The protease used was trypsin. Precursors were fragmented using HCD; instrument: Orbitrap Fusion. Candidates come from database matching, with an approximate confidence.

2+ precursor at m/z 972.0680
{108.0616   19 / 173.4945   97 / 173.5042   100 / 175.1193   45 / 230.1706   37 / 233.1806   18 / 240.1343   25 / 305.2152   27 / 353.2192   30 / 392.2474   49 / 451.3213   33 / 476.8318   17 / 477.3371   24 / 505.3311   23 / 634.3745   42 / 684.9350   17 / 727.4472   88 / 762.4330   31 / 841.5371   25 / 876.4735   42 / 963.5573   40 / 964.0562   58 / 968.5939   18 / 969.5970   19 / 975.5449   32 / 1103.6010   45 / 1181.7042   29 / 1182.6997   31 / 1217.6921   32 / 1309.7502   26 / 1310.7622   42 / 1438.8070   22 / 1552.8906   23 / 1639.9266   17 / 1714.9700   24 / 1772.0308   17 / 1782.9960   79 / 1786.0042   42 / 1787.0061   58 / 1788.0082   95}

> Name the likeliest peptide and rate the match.
[TMTpro]-SLEQNVQLPAALLSR
Estimated confidence: 99%

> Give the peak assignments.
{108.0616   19 [n/a] / 173.4945   97 [n/a] / 173.5042   100 [n/a] / 175.1193   45 [y1] / 230.1706   37 [n/a] / 233.1806   18 [n/a] / 240.1343   25 [int. PAA] / 305.2152   27 [whole tag] / 353.2192   30 [int. LPAA] / 392.2474   49 [b1] / 451.3213   33 [n/a] / 476.8318   17 [n/a] / 477.3371   24 [a2] / 505.3311   23 [b2] / 634.3745   42 [b3] / 684.9350   17 [n/a] / 727.4472   88 [y7] / 762.4330   31 [b4] / 841.5371   25 [n/a] / 876.4735   42 [b5] / 963.5573   40 [precursor-NH3²⁺] / 964.0562   58 [precursor-NH3²⁺ M+1] / 968.5939   18 [y9] / 969.5970   19 [y9 M+1] / 975.5449   32 [b6] / 1103.6010   45 [b7] / 1181.7042   29 [y11] / 1182.6997   31 [y11 M+1] / 1217.6921   32 [n/a] / 1309.7502   26 [y12] / 1310.7622   42 [y12 M+1] / 1438.8070   22 [y13] / 1552.8906   23 [n/a] / 1639.9266   17 [n/a] / 1714.9700   24 [n/a] / 1772.0308   17 [n/a] / 1782.9960   79 [n/a] / 1786.0042   42 [n/a] / 1787.0061   58 [n/a] / 1788.0082   95 [n/a]}

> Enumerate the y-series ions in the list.
y1, y7, y9, y11, y12 and y13.

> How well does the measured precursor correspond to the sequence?
Calculated m/z 972.0659 implies an error of +2.2 ppm.

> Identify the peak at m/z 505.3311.
m/z 505.3311 is b2: the first 2 residues (SL), charge 1+.

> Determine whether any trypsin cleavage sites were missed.
None.